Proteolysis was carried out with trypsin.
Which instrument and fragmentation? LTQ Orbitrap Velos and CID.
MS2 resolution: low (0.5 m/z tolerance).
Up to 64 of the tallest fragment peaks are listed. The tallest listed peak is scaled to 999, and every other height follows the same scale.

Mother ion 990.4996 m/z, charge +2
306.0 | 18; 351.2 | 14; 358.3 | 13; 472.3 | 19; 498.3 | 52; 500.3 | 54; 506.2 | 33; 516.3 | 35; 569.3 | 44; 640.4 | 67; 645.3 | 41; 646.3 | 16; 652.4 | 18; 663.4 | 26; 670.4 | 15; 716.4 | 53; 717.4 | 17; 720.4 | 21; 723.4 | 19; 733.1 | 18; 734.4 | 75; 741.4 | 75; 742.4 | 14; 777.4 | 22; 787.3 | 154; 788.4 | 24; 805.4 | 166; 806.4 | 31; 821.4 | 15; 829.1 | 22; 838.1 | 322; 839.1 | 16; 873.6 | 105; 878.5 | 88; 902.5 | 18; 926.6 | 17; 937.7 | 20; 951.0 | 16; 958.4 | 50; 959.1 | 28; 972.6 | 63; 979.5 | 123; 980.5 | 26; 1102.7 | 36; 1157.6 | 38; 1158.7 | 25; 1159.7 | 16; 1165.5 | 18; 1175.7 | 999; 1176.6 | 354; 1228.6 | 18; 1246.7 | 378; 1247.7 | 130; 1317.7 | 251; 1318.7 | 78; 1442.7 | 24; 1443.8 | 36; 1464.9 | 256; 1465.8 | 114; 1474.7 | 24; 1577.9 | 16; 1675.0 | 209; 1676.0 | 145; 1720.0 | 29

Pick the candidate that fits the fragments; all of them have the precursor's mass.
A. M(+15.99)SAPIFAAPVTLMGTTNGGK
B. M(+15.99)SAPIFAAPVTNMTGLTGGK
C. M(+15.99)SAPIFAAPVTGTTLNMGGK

C, M(+15.99)SAPIFAAPVTGTTLNMGGK. Counting the matched b and y ions gives 19 for A, 19 for B and 24 for C.

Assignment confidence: secure, 99%
Fragment annotation: [(506.2, "y5+"), (720.4, "y7+ +TL"), (878.5, "y9+ +GT"), (979.5, "y10+ +T"), (1175.7, "y12+ +PV"), (1246.7, "y13+ +A"), (1317.7, "y14+ +A"), (1464.9, "y15+ +F"), (1675.0, "y17+ +PI"), (838.1, "y17++"), (873.6, "y18++ +A"), (516.3, "b5+"), (663.4, "b6+ +F"), (734.4, "b7+ +A"), (805.4, "b8+ +A"), (902.5, "b9+ +P"), (1102.7, "b11+ +VT"), (1474.7, "b15+"), (1720.0, "b17+ +NM"), (1157.6, "y12-H2O+"), (1228.6, "y13-H2O+"), (829.1, "y17-H2O++"), (498.3, "b5-H2O+"), (645.3, "b6-H2O+"), (716.4, "b7-H2O+"), (787.3, "b8-H2O+"), (777.4, "a8+"), (646.3, "b6-H2O+ isotope"), (717.4, "b7-H2O+ isotope"), (806.4, "b8+ isotope"), (980.5, "y10+ isotope"), (1176.6, "y12+ isotope"), (1247.7, "y13+ isotope"), (1318.7, "y14+ isotope"), (1465.8, "y15+ isotope"), (1676.0, "y17+ isotope")]